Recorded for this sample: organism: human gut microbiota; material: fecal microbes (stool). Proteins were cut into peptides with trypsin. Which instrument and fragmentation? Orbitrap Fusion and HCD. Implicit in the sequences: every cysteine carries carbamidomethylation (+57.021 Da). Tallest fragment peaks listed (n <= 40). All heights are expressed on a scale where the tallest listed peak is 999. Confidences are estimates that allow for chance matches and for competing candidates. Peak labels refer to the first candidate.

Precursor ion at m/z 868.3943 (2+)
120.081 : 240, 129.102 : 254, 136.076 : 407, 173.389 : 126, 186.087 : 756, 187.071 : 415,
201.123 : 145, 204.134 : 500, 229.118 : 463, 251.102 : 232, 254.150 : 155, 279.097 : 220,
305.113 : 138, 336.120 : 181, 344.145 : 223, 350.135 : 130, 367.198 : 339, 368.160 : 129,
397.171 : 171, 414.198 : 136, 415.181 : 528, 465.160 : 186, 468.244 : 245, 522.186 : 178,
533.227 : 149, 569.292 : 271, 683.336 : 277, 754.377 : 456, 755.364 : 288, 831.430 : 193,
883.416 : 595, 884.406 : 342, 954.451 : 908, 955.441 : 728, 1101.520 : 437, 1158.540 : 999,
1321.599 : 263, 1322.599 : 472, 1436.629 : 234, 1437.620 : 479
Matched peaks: 204.134: y2 +GK, 367.198: y3 +Y, 468.244: y4 +T, 569.292: y5 +T, 755.364: y7 +AD, 884.406: y8 +E, 955.441: y9 +A, 1322.599: y12 +YGF, 1437.620: y13 +D, 186.087: b2 +AN, 414.198: b4 +ID, 129.102: y1-H2O, 397.171: b4-NH3, 336.120: internal-DYG, 368.160: internal-YGF, 120.081: Imm-F, 136.076: Imm-Y
Leading candidate: ANIDYGFAEADTTYGK (near certain, 99%)
Calculated mass: 1734.7737 Da
Cleavages seen: 10 of 15
Measured neutral mass: 1734.774 Da